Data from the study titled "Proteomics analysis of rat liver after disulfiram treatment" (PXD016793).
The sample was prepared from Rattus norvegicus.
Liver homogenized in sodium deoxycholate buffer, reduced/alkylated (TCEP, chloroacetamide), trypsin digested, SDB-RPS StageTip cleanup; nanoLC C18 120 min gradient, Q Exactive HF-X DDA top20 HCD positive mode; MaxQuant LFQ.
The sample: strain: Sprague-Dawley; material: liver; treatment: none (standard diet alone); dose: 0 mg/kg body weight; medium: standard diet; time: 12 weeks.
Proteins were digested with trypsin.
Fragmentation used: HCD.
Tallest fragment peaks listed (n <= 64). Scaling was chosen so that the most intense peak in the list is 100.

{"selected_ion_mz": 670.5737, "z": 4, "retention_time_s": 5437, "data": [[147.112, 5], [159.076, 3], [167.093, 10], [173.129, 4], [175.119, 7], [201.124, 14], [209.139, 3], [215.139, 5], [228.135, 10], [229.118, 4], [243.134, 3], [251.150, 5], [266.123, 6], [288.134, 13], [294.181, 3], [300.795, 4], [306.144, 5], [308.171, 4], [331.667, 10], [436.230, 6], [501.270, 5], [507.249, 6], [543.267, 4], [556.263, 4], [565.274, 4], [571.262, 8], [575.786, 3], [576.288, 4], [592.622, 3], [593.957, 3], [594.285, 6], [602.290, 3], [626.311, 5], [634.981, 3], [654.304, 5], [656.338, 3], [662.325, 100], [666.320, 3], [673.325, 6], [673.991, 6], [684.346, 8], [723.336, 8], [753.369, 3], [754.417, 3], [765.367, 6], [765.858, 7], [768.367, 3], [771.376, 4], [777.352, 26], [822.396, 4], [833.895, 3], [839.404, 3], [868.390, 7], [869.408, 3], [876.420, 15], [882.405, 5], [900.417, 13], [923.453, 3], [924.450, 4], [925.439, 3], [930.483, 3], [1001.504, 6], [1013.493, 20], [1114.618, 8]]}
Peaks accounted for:
662.325,y5
777.352,y6
1013.493,b9
876.420,y7
201.124,internal LS
900.417,b8
288.134,b3-H2O
331.667,y5++
571.262,b5
684.346,b6
175.119,y1
266.123,internal AH(+57.02)
765.367,y12++
594.285,y19++++
673.325,b17+++
436.230,y3
215.139,internal EL-CO
882.405,b8-H2O
251.150,internal LH
306.144,b3
308.171,internal H(+57.02)L
565.274,y4
543.267,a5
771.376,b7
173.129,internal LS-CO
576.288,b10++ M+1
768.367,y18+++
833.895,b14++
753.369,b7-H2O
634.981,b16+++
159.076,b2
575.786,b10++
243.134,internal EL
666.320,parent-NH3++++
593.957,y14+++
Sequence: GTFAH(+57.02)LSELHC(+57.02)DKLHVDPENFR, probability 75%
Neutral mass: 2678.266 Da